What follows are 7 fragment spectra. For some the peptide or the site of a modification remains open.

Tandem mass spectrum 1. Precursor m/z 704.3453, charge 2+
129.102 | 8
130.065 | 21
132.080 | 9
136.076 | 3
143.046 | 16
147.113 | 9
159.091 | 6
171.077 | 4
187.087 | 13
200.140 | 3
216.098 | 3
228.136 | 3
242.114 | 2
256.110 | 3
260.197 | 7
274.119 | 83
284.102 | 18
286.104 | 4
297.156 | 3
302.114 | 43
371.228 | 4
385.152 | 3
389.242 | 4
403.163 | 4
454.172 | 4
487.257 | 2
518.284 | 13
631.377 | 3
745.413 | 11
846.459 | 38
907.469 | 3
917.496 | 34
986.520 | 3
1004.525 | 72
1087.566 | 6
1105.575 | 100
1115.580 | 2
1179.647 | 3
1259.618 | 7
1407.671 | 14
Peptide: DWTSATNLEELK as its M+1 isotope
Estimated confidence: 99%
Chemical formula: C61H95N15O23
Explained intensity: 80%
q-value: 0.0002
Protein's organism: Trichoplusia ni
Identified fragments:
129.102 | 8 y1-H2O
130.065 | 21 ?
132.080 | 9 ?
136.076 | 3 ?
143.046 | 16 ?
147.113 | 9 y1
159.091 | 6 W immonium
171.077 | 4 ?
187.087 | 13 ?
200.140 | 3 int. NL-CO
216.098 | 3 int. TN
228.136 | 3 int. NL
242.114 | 2 ?
256.110 | 3 ?
260.197 | 7 y2
274.119 | 83 a2
284.102 | 18 b2-H2O
286.104 | 4 ?
297.156 | 3 ?
302.114 | 43 b2
371.228 | 4 y3-H2O
385.152 | 3 b3-H2O
389.242 | 4 y3
403.163 | 4 b3
454.172 | 4 ?
487.257 | 2 ?
518.284 | 13 y4
631.377 | 3 ?
745.413 | 11 y6
846.459 | 38 y7
907.469 | 3 ?
917.496 | 34 y8
986.520 | 3 y9-H2O
1004.525 | 72 y9
1087.566 | 6 y10-H2O
1105.575 | 100 y10
1115.580 | 2 ?
1179.647 | 3 ?
1259.618 | 7 ?
1407.671 | 14 ?

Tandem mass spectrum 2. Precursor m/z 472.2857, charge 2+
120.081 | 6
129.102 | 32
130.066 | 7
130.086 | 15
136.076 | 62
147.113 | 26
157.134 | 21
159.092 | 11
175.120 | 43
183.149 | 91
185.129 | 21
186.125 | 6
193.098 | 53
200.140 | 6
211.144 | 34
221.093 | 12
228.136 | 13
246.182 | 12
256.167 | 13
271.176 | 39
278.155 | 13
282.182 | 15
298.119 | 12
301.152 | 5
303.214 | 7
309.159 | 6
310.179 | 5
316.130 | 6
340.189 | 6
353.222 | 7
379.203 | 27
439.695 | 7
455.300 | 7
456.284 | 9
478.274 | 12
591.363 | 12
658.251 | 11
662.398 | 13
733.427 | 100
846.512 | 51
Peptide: PLAALVTMK
Estimated confidence: 99%
Chemical formula: C43H78N10O11S
Precursor error: -0.4 ppm
Explained intensity: 59%
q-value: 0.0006
Identified fragments:
120.081 | 6 ?
129.102 | 32 y1-H2O
130.066 | 7 ?
130.086 | 15 y1-NH3
136.076 | 62 ?
147.113 | 26 y1
157.134 | 21 int. LA-CO
159.092 | 11 ?
175.120 | 43 ?
183.149 | 91 a2
185.129 | 21 int. LA
186.125 | 6 ?
193.098 | 53 ?
200.140 | 6 ?
211.144 | 34 b2
221.093 | 12 ?
228.136 | 13 ?
246.182 | 12 ?
256.167 | 13 int. LAA
271.176 | 39 ?
278.155 | 13 y2
282.182 | 15 b3
298.119 | 12 ?
301.152 | 5 ?
303.214 | 7 ?
309.159 | 6 ?
310.179 | 5 ?
316.130 | 6 ?
340.189 | 6 ?
353.222 | 7 b4
379.203 | 27 y3
439.695 | 7 ?
455.300 | 7 ?
456.284 | 9 ?
478.274 | 12 y4
591.363 | 12 y5
658.251 | 11 ?
662.398 | 13 y6
733.427 | 100 y7
846.512 | 51 y8

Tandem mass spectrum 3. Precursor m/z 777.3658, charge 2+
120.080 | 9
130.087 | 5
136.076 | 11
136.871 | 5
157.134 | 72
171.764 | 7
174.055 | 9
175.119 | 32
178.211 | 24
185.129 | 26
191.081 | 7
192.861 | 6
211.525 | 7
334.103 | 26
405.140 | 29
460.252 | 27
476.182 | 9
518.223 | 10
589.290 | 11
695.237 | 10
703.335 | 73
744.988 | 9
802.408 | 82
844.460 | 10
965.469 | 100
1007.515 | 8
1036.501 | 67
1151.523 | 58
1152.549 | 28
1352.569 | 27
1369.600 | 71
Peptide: AIW[+31.9898]DAYVNEGLDR
Estimated confidence: 90%
Chemical formula: C68H100N18O24
Precursor error: +0.8 ppm
Explained intensity: 76%
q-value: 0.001
Protein's organism: Trichoplusia ni
Identified fragments:
120.080 | 9 ?
130.087 | 5 ?
136.076 | 11 Y immonium
136.871 | 5 ?
157.134 | 72 a2
171.764 | 7 ?
174.055 | 9 ?
175.119 | 32 y1
178.211 | 24 ?
185.129 | 26 b2
191.081 | 7 ?
192.861 | 6 ?
211.525 | 7 ?
334.103 | 26 int. W[+31.9898]D
405.140 | 29 int. W[+31.9898]DA
460.252 | 27 y4
476.182 | 9 ?
518.223 | 10 b4
589.290 | 11 y5
695.237 | 10 ?
703.335 | 73 y6
744.988 | 9 ?
802.408 | 82 y7
844.460 | 10 ?
965.469 | 100 y8
1007.515 | 8 ?
1036.501 | 67 y9
1151.523 | 58 ?
1152.549 | 28 ?
1352.569 | 27 y11-NH3
1369.600 | 71 y11

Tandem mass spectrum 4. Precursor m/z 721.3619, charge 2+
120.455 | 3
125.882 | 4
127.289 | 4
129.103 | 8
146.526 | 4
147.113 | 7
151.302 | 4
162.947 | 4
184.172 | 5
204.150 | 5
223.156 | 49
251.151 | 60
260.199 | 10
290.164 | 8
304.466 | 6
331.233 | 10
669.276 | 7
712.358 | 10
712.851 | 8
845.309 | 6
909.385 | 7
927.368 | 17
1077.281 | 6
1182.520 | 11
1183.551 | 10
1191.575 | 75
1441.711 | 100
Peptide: HLSESN[+0.9840]EEIAALK
Estimated confidence: 95%
Chemical formula: C61H100N16O24
Precursor error: -0.3 ppm
Explained intensity: 83%
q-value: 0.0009
Protein's organism: Trichoplusia ni
Identified fragments:
120.455 | 3 ?
125.882 | 4 ?
127.289 | 4 ?
129.103 | 8 y1-H2O
146.526 | 4 ?
147.113 | 7 y1
151.302 | 4 ?
162.947 | 4 ?
184.172 | 5 ?
204.150 | 5 ?
223.156 | 49 a2
251.151 | 60 b2
260.199 | 10 y2
290.164 | 8 ?
304.466 | 6 ?
331.233 | 10 y3
669.276 | 7 b6
712.358 | 10 prec-H2O++
712.851 | 8 prec-NH3++
845.309 | 6 ?
909.385 | 7 ?
927.368 | 17 b8
1077.281 | 6 ?
1182.520 | 11 b11
1183.551 | 10 ?
1191.575 | 75 y11
1441.711 | 100 prec

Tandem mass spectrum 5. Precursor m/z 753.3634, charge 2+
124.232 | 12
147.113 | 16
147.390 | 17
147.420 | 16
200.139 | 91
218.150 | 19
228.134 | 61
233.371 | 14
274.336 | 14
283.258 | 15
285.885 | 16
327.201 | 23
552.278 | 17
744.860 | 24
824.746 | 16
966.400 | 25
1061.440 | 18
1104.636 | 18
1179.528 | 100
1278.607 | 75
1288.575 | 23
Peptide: NLVNVTHTEEEAK and a sodium ion in place of a proton (+21.982 Da), position not fixed by the fragments
Estimated confidence: 40%
Alternatives: another sequence or form (60%)
Identified fragments:
124.232 | 12 ?
147.113 | 16 y1
147.390 | 17 ?
147.420 | 16 ?
200.139 | 91 a2
218.150 | 19 y2
228.134 | 61 b2
233.371 | 14 ?
274.336 | 14 ?
283.258 | 15 ?
285.885 | 16 ?
327.201 | 23 b3
552.278 | 17 ?
744.860 | 24 prec-NH3++
824.746 | 16 ?
966.400 | 25 ?
1061.440 | 18 ?
1104.636 | 18 ?
1179.528 | 100 y10
1278.607 | 75 y11
1288.575 | 23 b11

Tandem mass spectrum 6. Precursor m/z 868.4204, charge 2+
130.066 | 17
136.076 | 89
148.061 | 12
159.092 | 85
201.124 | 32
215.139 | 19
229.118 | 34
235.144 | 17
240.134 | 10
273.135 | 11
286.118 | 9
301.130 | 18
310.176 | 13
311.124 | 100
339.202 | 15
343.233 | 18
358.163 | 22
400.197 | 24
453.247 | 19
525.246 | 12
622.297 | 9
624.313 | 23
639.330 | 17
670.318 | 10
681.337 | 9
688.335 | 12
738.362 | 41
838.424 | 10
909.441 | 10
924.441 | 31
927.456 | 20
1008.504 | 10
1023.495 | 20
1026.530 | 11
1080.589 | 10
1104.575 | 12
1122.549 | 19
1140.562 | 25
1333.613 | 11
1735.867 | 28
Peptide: EVVGW[+15.9949]TPAAVNWVYE
Estimated confidence: 70%
Alternatives: another sequence or form (30%)
Identified fragments:
130.066 | 17 ?
136.076 | 89 Y immonium
148.061 | 12 y1
159.092 | 85 W immonium
201.124 | 32 a2
215.139 | 19 ?
229.118 | 34 b2
235.144 | 17 ?
240.134 | 10 int. PAA
273.135 | 11 int. NW-CO
286.118 | 9 ?
301.130 | 18 int. NW
310.176 | 13 b3-H2O
311.124 | 100 y2
339.202 | 15 int. PAAV
343.233 | 18 ?
358.163 | 22 ?
400.197 | 24 int. VNW
453.247 | 19 int. PAAVN
525.246 | 12 ?
622.297 | 9 ?
624.313 | 23 ?
639.330 | 17 int. PAAVNW
670.318 | 10 b6-H2O
681.337 | 9 ?
688.335 | 12 b6
738.362 | 41 ?
838.424 | 10 ?
909.441 | 10 b9-H2O
924.441 | 31 ?
927.456 | 20 b9
1008.504 | 10 b10-H2O
1023.495 | 20 ?
1026.530 | 11 b10
1080.589 | 10 ?
1104.575 | 12 ?
1122.549 | 19 b11-H2O
1140.562 | 25 b11
1333.613 | 11 y11-H2O
1735.867 | 28 ?

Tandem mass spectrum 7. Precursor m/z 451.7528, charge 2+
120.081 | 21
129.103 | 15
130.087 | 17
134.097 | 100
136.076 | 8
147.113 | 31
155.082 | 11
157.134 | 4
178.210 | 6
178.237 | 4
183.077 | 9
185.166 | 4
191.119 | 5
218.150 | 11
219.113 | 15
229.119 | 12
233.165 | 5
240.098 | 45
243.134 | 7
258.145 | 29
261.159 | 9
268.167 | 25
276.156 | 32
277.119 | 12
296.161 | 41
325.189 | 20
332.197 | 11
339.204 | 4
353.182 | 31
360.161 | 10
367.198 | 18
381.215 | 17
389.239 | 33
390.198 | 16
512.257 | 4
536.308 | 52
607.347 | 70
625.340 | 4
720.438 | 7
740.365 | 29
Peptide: [-18.0106]-EAIAFLEK
Estimated confidence: 75%
Alternatives: another sequence or form (25%)
Identified fragments:
120.081 | 21 F immonium
129.103 | 15 y1-H2O
130.087 | 17 y1-NH3
134.097 | 100 ?
136.076 | 8 ?
147.113 | 31 y1
155.082 | 11 a2
157.134 | 4 ?
178.210 | 6 ?
178.237 | 4 ?
183.077 | 9 b2
185.166 | 4 ?
191.119 | 5 int. AF-CO
218.150 | 11 ?
219.113 | 15 int. AF
229.119 | 12 ?
233.165 | 5 int. FL-CO
240.098 | 45 ?
243.134 | 7 int. LE
258.145 | 29 y2-H2O
261.159 | 9 int. FL
268.167 | 25 a3
276.156 | 32 y2
277.119 | 12 ?
296.161 | 41 b3
325.189 | 20 ?
332.197 | 11 int. IAF
339.204 | 4 a4
353.182 | 31 ?
360.161 | 10 ?
367.198 | 18 b4
381.215 | 17 ?
389.239 | 33 y3
390.198 | 16 ?
512.257 | 4 ?
536.308 | 52 y4
607.347 | 70 y5
625.340 | 4 ?
720.438 | 7 y6
740.365 | 29 ?

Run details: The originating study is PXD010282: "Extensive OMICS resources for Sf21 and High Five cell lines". Species listed for the study: Spodoptera frugiperda and Trichoplusia ni. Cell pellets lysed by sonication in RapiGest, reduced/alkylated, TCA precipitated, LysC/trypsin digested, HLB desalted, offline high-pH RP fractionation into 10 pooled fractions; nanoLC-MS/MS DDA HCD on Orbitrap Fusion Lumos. Cleavage enzyme: trypsin. The software merged each recognised isotope cluster into one peak at charge 1.